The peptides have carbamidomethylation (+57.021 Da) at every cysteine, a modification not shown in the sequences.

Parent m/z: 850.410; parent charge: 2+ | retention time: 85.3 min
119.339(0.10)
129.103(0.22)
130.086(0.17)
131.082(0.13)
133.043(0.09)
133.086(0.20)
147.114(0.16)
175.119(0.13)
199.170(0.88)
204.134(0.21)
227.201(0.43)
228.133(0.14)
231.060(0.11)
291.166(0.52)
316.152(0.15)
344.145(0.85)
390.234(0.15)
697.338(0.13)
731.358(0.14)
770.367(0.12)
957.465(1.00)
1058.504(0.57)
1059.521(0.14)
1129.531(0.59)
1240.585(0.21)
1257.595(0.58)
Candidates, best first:
1) DDLVQATPENIEEAR	secure
Modifications: none
Molecular formula: C70H114N20O29
Cleavages seen: 8 of 14
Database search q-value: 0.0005
Species: Canis lupus
Measured neutral mass: 1698.805 Da
What each peak is:
119.339(0.10) [?]
129.103(0.22) [?]
130.086(0.17) [?]
131.082(0.13) [?]
133.043(0.09) [?]
133.086(0.20) [?]
147.114(0.16) [?]
175.119(0.13) [y1]
199.170(0.88) [?]
204.134(0.21) [?]
227.201(0.43) [?]
228.133(0.14) [internal-VQ]
231.060(0.11) [b2]
291.166(0.52) [?]
316.152(0.15) [a3]
344.145(0.85) [b3]
390.234(0.15) [?]
697.338(0.13) [?]
731.358(0.14) [y6]
770.367(0.12) [?]
957.465(1.00) [y8]
1058.504(0.57) [y9]
1059.521(0.14) [?]
1129.531(0.59) [y10]
1240.585(0.21) [y11-NH3]
1257.595(0.58) [y11]

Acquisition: The sample was obtained from Canis lupus familiaris. Conditions of this sample: material: serum; extract: SCX elution 100 mM NH4HCO3. Proteins were cut into peptides with trypsin. MS instrument: Q Exactive.